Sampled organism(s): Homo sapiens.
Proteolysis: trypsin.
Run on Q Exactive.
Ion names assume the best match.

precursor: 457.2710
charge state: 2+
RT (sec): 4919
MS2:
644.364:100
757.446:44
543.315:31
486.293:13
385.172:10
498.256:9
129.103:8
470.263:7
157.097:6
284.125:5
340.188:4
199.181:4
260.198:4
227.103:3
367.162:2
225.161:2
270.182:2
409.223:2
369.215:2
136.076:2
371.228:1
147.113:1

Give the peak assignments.
a1+ = 129.103; y1+ = 147.113; b1+ = 157.097; PE internal = 227.103; y2+ = 260.198; b2+ = 270.182; GPE internal = 284.125; PEI internal = 340.188; ITGP internal = 369.215; b3+ = 371.228; TGPE internal = 385.172; y4+ = 486.293; y5+ = 543.315; y6+ = 644.364; y7+ = 757.446

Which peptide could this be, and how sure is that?
[Carbamyl]-IITGPEIK, good

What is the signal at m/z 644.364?
Ion: y6+. m/z: 644.364. Corresponds to the last 6 residues (TGPEIK), charge 1+.

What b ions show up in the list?
b1, b2 and b3.